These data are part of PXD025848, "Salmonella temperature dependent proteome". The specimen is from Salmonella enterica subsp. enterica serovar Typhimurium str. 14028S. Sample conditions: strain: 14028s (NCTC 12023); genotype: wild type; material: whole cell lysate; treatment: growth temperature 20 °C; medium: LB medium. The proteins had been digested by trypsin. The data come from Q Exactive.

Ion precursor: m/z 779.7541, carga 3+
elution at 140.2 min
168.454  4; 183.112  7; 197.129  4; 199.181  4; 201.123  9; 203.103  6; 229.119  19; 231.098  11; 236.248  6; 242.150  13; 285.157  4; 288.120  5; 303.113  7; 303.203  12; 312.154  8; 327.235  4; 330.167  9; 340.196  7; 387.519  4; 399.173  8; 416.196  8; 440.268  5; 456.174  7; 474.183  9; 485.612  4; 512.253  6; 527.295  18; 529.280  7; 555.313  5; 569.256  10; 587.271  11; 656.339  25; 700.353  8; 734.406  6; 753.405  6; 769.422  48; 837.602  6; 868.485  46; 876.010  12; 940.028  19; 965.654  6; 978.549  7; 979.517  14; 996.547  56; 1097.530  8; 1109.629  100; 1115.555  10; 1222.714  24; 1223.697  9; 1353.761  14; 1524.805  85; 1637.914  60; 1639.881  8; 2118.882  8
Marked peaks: 303.203 is y3 +GVK, 440.268 is y4 +H, 527.295 is y5 +S, 656.339 is y6 +E, 769.422 is y7 +L, 868.485 is y8 +V, 996.547 is y9 +Q, 1109.629 is y10 +L, 555.313 is y10^2, 1222.714 is y11 +I, 1353.761 is y12 +M, 734.406 is y13^2 +N, 1524.805 is y14 +G, 1637.914 is y15 +L, 876.010 is y16^2 +L, 940.028 is y18^2 +GA, 229.119 is b2 +ID, 330.167 is b3 +T, 587.271 is b6 +EGA, 700.353 is b7 +L, 1115.555 is b11, 978.549 is y9-H2O, 979.517 is y9-NH3, 312.154 is b3-H2O, 569.256 is b6-H2O, 1097.530 is b11-H2O, 201.123 is a2, 203.103 is int(TE-CO), 231.098 is int(TE), 242.150 is int(LQ), 285.157 is int(LGN), 288.120 is int(TEG), 303.113 is int(GNM), 416.196 is int(LGNM)
Top candidate: IDTEGALLGNMILQVLESHGVK
Confidence: 99%
Competing matches: -
Modified residues: none
Chemical formula: C102H173N27O33S
Calculated monoisotopic mass: 2336.2410 Da
Explained intensity: 85%
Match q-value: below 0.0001
Precursor neutral mass: 2336.240 Da